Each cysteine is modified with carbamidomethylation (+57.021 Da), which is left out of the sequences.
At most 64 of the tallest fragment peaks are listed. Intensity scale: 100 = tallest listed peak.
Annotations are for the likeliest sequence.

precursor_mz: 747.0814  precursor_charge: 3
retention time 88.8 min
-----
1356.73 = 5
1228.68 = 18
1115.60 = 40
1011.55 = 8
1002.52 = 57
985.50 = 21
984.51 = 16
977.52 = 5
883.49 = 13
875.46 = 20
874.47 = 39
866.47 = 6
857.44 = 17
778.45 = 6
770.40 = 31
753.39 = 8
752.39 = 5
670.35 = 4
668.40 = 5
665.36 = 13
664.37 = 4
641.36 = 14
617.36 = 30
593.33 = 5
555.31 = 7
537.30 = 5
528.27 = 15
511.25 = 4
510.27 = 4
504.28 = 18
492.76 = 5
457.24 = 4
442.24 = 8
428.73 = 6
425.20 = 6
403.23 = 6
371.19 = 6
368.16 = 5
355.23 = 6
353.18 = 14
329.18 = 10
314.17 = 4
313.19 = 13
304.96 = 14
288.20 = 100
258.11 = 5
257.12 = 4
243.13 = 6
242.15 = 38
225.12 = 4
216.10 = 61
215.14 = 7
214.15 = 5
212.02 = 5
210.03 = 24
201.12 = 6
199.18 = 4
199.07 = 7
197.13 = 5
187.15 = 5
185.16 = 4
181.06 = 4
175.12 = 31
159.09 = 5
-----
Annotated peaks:
175.12: y1 +R
288.20: y2 +L
403.23: y3 +D
504.28: y4 +T
617.36: y5 +L
874.47: y7 +QE
1002.52: y8 +Q
1115.60: y9 +L
1228.68: y10 +L
216.10: b2 +SQ
329.18: b3 +L
457.24: b4 +Q
528.27: b5 +A
641.36: b6 +L
770.40: b7 +E
883.49: b8 +I
1011.55: b9 +Q
857.44: y7-NH3
428.73: y7-H2O++
984.51: y8-H2O
985.50: y8-NH3
492.76: y8-H2O++
199.07: b2-NH3
510.27: b5-H2O
511.25: b5-NH3
752.39: b7-H2O
187.15: LT-CO internal
197.13: LT-H2O internal
214.15: QL-CO internal
215.14: LT internal
225.12: LE-H2O internal
242.15: QL internal
243.13: LE internal
257.12: QQ internal
258.11: QE internal
313.19: LQA internal
314.17: ALE internal
353.18: EIQ-H2O internal
355.23: IQL internal
371.19: EIQ internal
Best match: SQLQALEIQLLQQELTDLR
Est. probability: 99%
Close rivals: -
Formula: C97H167N27O33; Theoretical neutral mass: 2238.2220 Da; Matched intensity: 80%; Backbone bonds with an ion: 16 of 18; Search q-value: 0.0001; From protein: Uncharacterized protein (DPMN_104996, A0A9D4K1J1); Position in protein: 8-26; Protein's organism: Dreissena polymorpha; Observed mass: 2238.222 Da; Residues whose order the peaks leave open: S1-Q2, Q13-E14

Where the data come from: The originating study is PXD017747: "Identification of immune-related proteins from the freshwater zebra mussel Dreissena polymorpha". Derived from Dreissena polymorpha. The enzyme used for digestion was trypsin. The peptides were measured on Q Exactive HF.